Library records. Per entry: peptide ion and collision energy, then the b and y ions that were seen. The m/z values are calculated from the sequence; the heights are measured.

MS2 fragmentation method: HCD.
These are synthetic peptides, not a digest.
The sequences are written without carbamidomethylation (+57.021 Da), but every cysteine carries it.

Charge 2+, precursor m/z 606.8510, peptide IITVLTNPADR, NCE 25
175.119 / 40 y1+; 227.175 / 410 b2+; 328.223 / 210 b3+; 393.709 / 40 y7++; 427.292 / 210 b4+;
443.243 / 20 y8++; 458.236 / 200 y4+; 493.767 / 130 y9++; 540.376 / 80 b5+; 550.309 / 20 y10++;
572.279 / 240 y5+; 641.423 / 30 b6+; 673.326 / 649 y6+; 755.466 / 10 b7+; 786.410 / 679 y7+;
885.479 / 250 y8+; 986.527 / 999 y9+; 1099.611 / 30 y10+

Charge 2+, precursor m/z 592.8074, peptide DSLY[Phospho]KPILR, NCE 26
175.119 / 280 y1+; 203.066 / 110 b2+; 288.203 / 370 y2+; 316.150 / 110 b3+; 401.287 / 30 y3+;
435.236 / 440 y6++; 491.778 / 719 y7++; 498.340 / 739 y4+; 535.294 / 999 y8++; 559.180 / 300 b4+;
626.435 / 390 y5+; 687.275 / 30 b5+; 784.328 / 20 b6+; 869.464 / 539 y6+; 897.412 / 190 b7+;
982.549 / 100 y7+; 1010.496 / 140 b8+

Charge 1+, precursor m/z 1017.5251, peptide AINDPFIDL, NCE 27
185.128 / 130 b2+; 299.171 / 80 b3+; 360.213 / 60 y3+; 414.198 / 290 b4+; 511.251 / 150 b5+;
604.334 / 999 y5+; 658.320 / 749 b6+; 719.361 / 100 y6+; 771.404 / 679 b7+; 886.430 / 240 b8+